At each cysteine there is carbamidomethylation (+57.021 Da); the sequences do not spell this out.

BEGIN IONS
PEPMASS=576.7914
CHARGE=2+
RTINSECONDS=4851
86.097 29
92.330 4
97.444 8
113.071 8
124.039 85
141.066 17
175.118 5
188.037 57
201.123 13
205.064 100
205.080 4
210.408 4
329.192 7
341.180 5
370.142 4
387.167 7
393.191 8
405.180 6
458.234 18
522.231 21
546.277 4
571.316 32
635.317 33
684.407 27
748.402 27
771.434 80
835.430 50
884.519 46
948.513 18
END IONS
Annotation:
| m/z | ion |
|---|---|
| 86.097 | immonium L/I |
| 141.066 | b2-CH4SO |
| 175.118 | y1 |
| 201.123 | int IS |
| 205.064 | b2 |
| 329.192 | y3-CH4SO |
| 341.180 | b4-CH4SO |
| 387.167 | b4-H2O |
| 393.191 | y3 |
| 405.180 | b4 |
| 458.234 | y4-CH4SO |
| 522.231 | y4 |
| 571.316 | y5-CH4SO |
| 635.317 | y5 |
| 684.407 | y6-CH4SO |
| 748.402 | y6 |
| 771.434 | y7-CH4SO |
| 835.430 | y7 |
| 884.519 | y8-CH4SO |
| 948.513 | y8 |
Assignment: GM(ox)ISLLEAM(ox)R
Match confidence: confident, 99%
Lower-ranked matches: none
PTMs: oxidation on M2 and oxidation on M9; Elemental formula: C47H85N13O16S2; Precursor error: +0.3 ppm; Intensity explained: 76%; Neutral mass: 1151.568 Da; Residues the ladder does not order: G1-M2, A8-M9

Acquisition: Cleavage enzyme: trypsin. Instrument for these spectra: Q Exactive Plus.